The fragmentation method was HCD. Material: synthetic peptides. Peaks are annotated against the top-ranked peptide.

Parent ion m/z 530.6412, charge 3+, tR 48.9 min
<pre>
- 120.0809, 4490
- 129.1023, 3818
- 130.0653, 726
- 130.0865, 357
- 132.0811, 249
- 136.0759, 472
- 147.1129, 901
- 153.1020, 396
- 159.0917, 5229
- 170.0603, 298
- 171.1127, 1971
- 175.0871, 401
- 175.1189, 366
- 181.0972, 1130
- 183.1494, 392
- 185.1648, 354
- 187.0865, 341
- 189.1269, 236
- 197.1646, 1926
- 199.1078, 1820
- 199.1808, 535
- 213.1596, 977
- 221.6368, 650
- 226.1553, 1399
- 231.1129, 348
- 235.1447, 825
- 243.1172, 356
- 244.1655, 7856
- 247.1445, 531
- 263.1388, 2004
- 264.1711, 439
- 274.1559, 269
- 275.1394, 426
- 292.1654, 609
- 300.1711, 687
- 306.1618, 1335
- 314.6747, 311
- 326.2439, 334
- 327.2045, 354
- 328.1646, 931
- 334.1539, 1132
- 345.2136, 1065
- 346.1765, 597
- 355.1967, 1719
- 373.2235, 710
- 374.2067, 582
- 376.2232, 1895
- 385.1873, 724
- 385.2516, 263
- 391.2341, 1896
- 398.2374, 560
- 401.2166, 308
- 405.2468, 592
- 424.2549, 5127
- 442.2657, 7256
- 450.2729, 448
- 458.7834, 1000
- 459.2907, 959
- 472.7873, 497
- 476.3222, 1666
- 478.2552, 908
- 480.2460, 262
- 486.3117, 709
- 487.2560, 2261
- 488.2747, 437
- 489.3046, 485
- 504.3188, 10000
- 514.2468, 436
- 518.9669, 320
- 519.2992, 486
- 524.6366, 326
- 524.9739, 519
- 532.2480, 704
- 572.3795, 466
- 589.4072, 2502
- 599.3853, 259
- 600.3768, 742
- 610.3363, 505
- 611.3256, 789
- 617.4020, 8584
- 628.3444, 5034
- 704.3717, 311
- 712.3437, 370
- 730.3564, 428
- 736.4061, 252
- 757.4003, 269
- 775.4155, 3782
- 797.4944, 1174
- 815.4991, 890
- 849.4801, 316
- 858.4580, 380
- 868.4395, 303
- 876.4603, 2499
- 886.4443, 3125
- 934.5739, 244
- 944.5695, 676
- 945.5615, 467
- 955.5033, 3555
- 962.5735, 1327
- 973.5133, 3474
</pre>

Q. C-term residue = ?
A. Lysine (K)

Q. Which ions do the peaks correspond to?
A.
147.1129: y1
244.1655: y2
345.2136: y3
442.2657: y4
221.6368: y4^2+
628.3444: y5
314.6747: y5^2+
775.4155: y6
876.4603: y7
973.5133: y8
487.2560: y8^2+
292.1654: b2
391.2341: b3
504.3188: b4
617.4020: b5
815.4991: b7
962.5735: b8
129.1023: y1-18
130.0865: y1-17
226.1553: y2-18
327.2045: y3-18
424.2549: y4-18
610.3363: y5-18
306.1618: y5-17^2+
757.4003: y6-18
858.4580: y7-18
955.5033: y8-18
478.2552: y8-18^2+
274.1559: b2-18
275.1394: b2-17
373.2235: b3-18
374.2067: b3-17
486.3117: b4-18
599.3853: b5-18
600.3768: b5-17
797.4944: b7-18
472.7873: b8-18^2+
264.1711: a2
476.3222: a4
589.4072: a5
934.5739: a8
524.6366: p-18^3+
171.1127: PT-28 internal
181.0972: PT-18 internal
185.1648: VI-28 internal
199.1078: PT internal
213.1596: VI internal
235.1447: YV-28 internal
263.1388: YV internal
326.2439: VII internal
328.1646: PTF-18 internal
334.1539: FW internal
346.1765: PTF internal
376.2232: YVI internal
385.1873: WPT internal
489.3046: YVII internal
730.3564: PTFWPT internal
120.0809: immonium F
136.0759: immonium Y
159.0917: immonium W
524.9739: p-18^3+ isotope

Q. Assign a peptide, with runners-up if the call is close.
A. KYVIIPTFWPTPK, probability 99%